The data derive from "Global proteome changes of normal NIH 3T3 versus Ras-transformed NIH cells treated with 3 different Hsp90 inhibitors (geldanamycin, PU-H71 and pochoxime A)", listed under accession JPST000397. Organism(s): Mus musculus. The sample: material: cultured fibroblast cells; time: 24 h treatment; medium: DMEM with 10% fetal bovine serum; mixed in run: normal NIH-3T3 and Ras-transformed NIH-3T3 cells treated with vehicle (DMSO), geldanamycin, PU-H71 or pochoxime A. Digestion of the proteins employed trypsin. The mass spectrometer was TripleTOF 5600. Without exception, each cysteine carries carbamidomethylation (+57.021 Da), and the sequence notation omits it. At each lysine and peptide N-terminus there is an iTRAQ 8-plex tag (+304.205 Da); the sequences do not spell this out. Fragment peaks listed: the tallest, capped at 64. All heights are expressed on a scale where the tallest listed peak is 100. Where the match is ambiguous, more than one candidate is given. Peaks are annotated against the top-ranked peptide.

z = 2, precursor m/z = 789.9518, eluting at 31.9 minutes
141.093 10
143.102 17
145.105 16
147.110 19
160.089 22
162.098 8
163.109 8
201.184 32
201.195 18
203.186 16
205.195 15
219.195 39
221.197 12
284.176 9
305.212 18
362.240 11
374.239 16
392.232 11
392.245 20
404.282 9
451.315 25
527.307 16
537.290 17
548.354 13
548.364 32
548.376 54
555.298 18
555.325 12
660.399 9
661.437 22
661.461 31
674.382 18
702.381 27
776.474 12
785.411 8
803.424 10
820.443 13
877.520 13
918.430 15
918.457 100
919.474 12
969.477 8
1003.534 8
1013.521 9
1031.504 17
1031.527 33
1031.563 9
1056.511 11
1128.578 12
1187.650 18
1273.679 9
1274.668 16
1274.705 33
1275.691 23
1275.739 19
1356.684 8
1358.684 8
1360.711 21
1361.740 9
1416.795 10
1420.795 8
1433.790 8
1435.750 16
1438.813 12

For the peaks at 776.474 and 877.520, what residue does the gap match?
The residue matching the gap of 101.046 is threonine (T), residue mass 101.048.

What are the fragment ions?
{"y1": 451.315, "y2": 548.376, "y3": 661.461, "y4": 776.474, "y5": 877.520, "y7": 1187.650, "b1": 392.245, "b2": 555.298, "b3": 702.381, "b4": 803.424, "b5": 918.457, "b6": 1031.527, "b7": 1128.578, "b2-H2O": 537.290, "b4-H2O": 785.411, "b6-H2O": 1013.521, "a2": 527.307, "a3": 674.382, "a6": 1003.534, "whole tag": 305.212}

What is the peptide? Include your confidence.
#1 SYFTDLPK 0.99

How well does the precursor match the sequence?
Referenced to the computed m/z of 789.9530, the error is -1.5 ppm.

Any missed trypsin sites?
No site was missed.